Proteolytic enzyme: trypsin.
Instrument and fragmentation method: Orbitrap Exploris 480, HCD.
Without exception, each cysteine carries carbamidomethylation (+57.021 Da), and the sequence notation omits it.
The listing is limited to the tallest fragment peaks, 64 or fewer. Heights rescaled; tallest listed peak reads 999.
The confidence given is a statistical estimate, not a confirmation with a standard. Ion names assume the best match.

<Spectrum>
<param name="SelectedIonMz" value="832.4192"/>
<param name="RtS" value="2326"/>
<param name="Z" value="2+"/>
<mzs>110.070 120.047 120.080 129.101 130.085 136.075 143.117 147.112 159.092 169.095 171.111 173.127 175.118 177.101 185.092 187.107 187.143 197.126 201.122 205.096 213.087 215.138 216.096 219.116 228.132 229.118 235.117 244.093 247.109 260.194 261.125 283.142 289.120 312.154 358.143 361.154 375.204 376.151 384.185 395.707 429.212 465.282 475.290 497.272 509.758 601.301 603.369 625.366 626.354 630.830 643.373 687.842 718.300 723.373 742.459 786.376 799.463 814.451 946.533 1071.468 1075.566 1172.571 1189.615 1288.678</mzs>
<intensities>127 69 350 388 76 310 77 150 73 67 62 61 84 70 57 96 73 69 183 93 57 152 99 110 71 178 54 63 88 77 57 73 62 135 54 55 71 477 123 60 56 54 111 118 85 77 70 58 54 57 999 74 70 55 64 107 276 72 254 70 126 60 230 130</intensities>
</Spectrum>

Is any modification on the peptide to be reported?
Yes, record oxidation on M3.

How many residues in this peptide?
Length: 15 residues.

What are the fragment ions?
147.112 is y1 +K | 260.194 is y2 +L | 475.290 is y4 +SQ | 643.373 is y6 +PA | 742.459 is y7 +V | 799.463 is y8 +G | 946.533 is y9 +F | 1075.566 is y10 +E | 1189.615 is y11 +N | 1288.678 is y12 +V | 229.118 is b2 +DL | 376.151 is b3 +M(+15.99) | 718.300 is b6 +VNE | 129.101 is y1-H2O | 130.085 is y1-NH3 | 625.366 is y6-H2O | 626.354 is y6-NH3 | 1172.571 is y11-NH3 | 312.154 is b3-CH4SO | 358.143 is b3-H2O | 201.122 is a2 | 169.095 is int PA | 177.101 is int FG-CO | 197.126 is int VP | 205.096 is int FG | 216.096 is int SQ | 219.116 is int M(+15.99)V-CO | 244.093 is int NE | 247.109 is int M(+15.99)V | 261.125 is int LM(+15.99) | 361.154 is int M(+15.99)VN | 384.185 is int PASQ | 497.272 is int PASQL | 120.080 is immonium F

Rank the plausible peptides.
DLM(+15.99)VNEFGVPASQLK
Match confidence: firm